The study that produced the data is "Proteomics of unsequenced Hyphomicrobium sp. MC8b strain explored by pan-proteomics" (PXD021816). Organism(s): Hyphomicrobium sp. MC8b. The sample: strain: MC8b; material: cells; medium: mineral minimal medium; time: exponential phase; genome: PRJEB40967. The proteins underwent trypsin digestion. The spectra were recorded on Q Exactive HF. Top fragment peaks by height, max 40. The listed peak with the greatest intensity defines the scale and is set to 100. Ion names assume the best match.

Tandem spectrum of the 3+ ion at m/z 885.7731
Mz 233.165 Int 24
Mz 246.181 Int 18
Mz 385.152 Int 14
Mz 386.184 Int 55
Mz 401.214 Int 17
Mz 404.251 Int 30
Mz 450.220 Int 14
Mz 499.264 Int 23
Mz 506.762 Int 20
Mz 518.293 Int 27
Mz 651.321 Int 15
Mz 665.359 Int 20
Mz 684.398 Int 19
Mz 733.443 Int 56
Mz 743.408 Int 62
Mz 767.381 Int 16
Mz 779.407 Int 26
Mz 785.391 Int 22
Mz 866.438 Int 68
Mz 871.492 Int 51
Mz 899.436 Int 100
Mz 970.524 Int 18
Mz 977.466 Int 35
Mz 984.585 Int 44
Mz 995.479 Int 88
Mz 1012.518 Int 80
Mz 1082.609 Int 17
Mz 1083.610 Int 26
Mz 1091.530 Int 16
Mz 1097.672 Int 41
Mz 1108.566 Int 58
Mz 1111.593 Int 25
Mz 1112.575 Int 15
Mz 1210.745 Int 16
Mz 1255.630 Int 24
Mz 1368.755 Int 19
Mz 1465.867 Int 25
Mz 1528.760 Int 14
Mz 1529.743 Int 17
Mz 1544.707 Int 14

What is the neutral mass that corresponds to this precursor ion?
From (m/z − 1.00728) × 3 we get 2654.297 Da.

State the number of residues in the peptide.
Its length is 25 residues.

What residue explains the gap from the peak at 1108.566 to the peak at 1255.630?
The gap amounts to 147.064; the matching residue is phenylalanine (F) at residue mass 147.068.

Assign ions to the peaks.
246.181 y2+ +VK; 404.251 y4+ +GT; 518.293 y5+ +N; 665.359 y6+ +F; 779.407 y7+ +N; 866.438 y8+ +S; 995.479 y9+ +E; 1108.566 y10+ +I; 1255.630 y11+ +F; 1544.707 y14+ +DSS; 386.184 b3+ +TFH; 499.264 b4+ +I; 785.391 b8+; 899.436 b9+ +N; 450.220 b9++; 1012.518 b10+ +L; 506.762 b10++; 1111.593 b11+ +V; 977.466 y9-H2O+; 1091.530 y10-NH3+; 767.381 b8-H2O+; 1529.743 b15-H2O+

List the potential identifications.
1. TFHIGGTANLVDSSFIESNFNGTVK [0.99]

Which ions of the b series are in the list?
b3, b4, b8, b9, b10 and b11.

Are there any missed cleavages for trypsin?
There are none.

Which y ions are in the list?
y2, y4, y5, y6, y7, y8, y9, y10, y11 and y14.

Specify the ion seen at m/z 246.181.
Ion y2+ is the peak at m/z 246.181: the last 2 residues (VK), charge 1+.